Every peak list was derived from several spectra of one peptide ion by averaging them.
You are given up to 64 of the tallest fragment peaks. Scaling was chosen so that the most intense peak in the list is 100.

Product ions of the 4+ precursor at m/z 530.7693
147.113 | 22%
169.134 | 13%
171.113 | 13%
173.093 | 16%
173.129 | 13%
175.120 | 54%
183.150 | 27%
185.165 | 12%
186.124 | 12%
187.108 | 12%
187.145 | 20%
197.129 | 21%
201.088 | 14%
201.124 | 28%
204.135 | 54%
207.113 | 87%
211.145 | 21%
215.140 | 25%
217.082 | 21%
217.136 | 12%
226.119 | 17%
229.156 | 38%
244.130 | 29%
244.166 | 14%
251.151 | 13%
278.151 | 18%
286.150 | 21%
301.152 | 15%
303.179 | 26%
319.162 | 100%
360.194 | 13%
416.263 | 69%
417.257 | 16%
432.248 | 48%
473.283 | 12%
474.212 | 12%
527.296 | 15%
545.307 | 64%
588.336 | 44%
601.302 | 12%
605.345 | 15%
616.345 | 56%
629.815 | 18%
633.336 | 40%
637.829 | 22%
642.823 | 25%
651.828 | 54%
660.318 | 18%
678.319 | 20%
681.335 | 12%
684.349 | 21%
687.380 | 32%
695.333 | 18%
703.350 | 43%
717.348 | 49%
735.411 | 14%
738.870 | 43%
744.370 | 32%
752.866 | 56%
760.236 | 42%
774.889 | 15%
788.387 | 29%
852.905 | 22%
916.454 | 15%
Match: FRLSEPADRETMAAELQR
Certainty: secure
PTMs: none
Formula: C89H146N28O30S
Monoisotopic mass: 2119.0480 Da
Backbone bonds with an ion: 12 of 17
Source protein: DNA mismatch repair protein MutS (mutS, P23909)
Protein positions: 155-172
Organism: Escherichia coli
Matched peaks:
y1	175.120
y2	303.179
y3	416.263
y4	545.307
y5	616.345
y6	687.380
y11²⁺	660.318
y13²⁺	744.370
b3	417.257
b5	633.336
b8	916.454
b10²⁺	601.302
b11²⁺	651.828
b12²⁺	717.348
b13²⁺	752.866
b14²⁺	788.387
b15²⁺	852.905
y2-NH3	286.150
y4-H2O	527.296
b11-H2O²⁺	642.823
a5	605.345
internal AE-CO	173.093
internal LS-CO	173.129
internal AE	201.088
internal LS	201.124
internal SE	217.082

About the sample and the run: The sample was sourced from Escherichia coli. Fragmentation used: HCD.